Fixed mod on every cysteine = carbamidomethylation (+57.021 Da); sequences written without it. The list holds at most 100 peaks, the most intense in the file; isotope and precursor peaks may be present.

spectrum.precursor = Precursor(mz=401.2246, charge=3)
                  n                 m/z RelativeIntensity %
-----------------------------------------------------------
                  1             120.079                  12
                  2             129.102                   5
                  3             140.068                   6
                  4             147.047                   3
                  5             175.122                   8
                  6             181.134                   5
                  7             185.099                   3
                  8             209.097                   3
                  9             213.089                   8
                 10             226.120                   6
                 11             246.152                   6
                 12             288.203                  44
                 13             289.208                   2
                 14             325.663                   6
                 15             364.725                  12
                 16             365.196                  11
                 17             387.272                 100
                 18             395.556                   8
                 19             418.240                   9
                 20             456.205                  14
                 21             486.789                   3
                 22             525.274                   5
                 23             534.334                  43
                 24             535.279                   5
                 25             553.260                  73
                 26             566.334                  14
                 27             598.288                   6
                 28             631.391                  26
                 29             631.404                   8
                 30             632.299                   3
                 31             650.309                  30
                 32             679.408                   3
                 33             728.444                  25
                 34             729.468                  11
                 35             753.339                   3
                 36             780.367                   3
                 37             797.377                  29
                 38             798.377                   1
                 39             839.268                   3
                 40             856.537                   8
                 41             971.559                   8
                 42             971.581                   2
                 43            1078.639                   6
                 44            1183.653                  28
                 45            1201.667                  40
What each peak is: 120.08 immonium F, 175.12 y1, 213.09 b2-H2O, 288.20 y2, 289.21 y2 M+1, 325.66 b6-H2O^2, 364.73 y6^2, 387.27 y3, 456.21 b4-H2O, 534.33 y4, 553.26 b5-H2O, 631.39 y5, 650.31 b6-H2O, 728.44 y6, 797.38 b7-H2O, 798.38 b7-H2O M+1, 856.54 y7, 971.56 y8
Top candidate: ETDKPPFVIR
ID confidence: near certain
Formula: C55H88N14O16
Calculated mass: 1200.6503 Da
Precursor mass error: +1.4 ppm
Backbone bonds with an ion: 8 of 9
Observed mass: 1200.652 Da
Order taken from the database: E1-T2

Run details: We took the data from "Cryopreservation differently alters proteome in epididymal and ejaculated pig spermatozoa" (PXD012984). This sample is of Sus scrofa domesticus origin. The digesting enzyme was trypsin. Mass spectrometer: TripleTOF 5600.